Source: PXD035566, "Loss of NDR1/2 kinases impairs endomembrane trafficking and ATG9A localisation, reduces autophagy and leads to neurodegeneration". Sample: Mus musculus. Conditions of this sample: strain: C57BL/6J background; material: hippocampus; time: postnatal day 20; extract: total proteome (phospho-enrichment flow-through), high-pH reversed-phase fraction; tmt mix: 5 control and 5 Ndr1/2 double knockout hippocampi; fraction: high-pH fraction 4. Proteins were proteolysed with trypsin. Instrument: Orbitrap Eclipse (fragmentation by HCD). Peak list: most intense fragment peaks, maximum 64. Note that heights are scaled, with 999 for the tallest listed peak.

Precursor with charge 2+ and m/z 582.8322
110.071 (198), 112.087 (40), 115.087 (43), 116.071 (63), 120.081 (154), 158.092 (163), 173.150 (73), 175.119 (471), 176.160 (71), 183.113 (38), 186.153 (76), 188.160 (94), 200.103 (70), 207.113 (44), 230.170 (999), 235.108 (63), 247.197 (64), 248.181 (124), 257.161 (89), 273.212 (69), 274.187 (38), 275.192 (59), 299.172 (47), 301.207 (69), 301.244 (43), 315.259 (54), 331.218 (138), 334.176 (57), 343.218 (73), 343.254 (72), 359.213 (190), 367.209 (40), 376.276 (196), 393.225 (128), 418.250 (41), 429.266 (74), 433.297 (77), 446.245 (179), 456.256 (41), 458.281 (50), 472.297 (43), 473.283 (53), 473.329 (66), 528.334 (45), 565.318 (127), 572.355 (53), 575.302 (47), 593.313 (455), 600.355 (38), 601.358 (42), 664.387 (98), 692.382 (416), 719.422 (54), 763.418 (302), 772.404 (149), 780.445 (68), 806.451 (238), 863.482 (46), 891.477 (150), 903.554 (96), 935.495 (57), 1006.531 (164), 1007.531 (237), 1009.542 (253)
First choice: [+229.1629]-ESFVAQVR
Est. probability: 99%
Formula: C49[13C]4H86N13[15N]O15
Theoretical neutral mass: 1163.6502 Da
Share of listed intensity explained: 61%
From protein: Serine/threonine-protein kinase WNK1 (Wnk1, P83741)
Residues: 1170-1177
Taxon: Mus musculus
Observed mass: 1163.650 Da
Order not fixed by the main ion series: none
Peaks accounted for:
230.170: cleaved tag
175.119: y1
593.313: b3
692.382: b4
763.418: b5
806.451: y7
359.213: b1
446.245: b2
158.092: y1-NH3
120.081: immonium F
891.477: b6
331.218: a1
565.318: a3
664.387: a4
257.161: y2-NH3
200.103: internal AQ
235.108: internal SF
334.176: internal SFV
719.422: y6
572.355: y5
473.283: y4
299.172: internal VAQ
575.302: b3-H2O
863.482: a6
207.113: internal SF-CO
418.250: a2
456.256: y4-NH3
112.087: immonium R-NH3
274.187: y2